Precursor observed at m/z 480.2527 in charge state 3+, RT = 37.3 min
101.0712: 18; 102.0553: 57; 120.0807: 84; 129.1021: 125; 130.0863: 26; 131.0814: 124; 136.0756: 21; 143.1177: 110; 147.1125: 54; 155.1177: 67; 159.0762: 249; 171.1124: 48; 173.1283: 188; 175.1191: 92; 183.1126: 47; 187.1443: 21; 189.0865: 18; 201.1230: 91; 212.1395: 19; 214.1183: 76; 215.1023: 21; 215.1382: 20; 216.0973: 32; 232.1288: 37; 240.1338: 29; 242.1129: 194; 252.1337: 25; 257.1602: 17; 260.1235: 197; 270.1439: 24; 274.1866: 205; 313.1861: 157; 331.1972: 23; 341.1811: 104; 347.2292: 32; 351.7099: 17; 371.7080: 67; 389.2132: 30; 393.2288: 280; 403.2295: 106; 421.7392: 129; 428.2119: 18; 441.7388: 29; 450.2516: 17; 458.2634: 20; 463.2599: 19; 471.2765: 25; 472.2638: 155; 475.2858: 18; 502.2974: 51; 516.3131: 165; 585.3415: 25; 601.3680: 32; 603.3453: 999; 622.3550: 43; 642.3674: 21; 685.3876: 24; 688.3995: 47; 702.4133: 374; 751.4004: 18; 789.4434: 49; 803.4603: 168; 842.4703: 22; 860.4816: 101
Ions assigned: {"147.1125": "y_1 +K", "347.2292": "y_3 +SL", "475.2858": "y_4 +Q", "622.3550": "y_5 +F", "751.4004": "y_6 +E", "129.1021": "y_1-H2O", "130.0863": "y_1-NH3", "458.2634": "y_4-NH3", "101.0712": "imm. Q", "102.0553": "imm. E", "120.0807": "imm. F"}
Proposed peptides: {"LKTTDEEFQSLK": 0.90}
PTMs: none
Precursor mass error: +0.8 ppm
Explained intensity: 9%
Backbone bonds with an ion: 5 of 11
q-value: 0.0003
Protein: Golgin subfamily A member 4 (GOLGA4, Q13439)
Protein's organism: Homo sapiens
Order not shown by the fragments: L1-E6, S10-L11
Further peaks fit a co-eluting peptide: GLTSVINQK (2+, m/z 480.28): b_2 171.1124, y_3 389.2132, y_4 502.2974, y_5 601.3680, b_7 685.3876, y_6 688.3995, y_7 789.4434

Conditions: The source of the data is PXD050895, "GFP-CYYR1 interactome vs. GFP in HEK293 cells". The sample analysed here came from Homo sapiens. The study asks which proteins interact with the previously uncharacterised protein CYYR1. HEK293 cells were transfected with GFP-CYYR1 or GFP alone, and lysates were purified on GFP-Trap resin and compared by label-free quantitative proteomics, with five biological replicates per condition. Sample conditions: strain: HEK293; material: cell lysate; extract: GFP-Trap affinity pull-down. The sample was digested using trypsin. These are HCD spectra acquired on Q Exactive HF-X.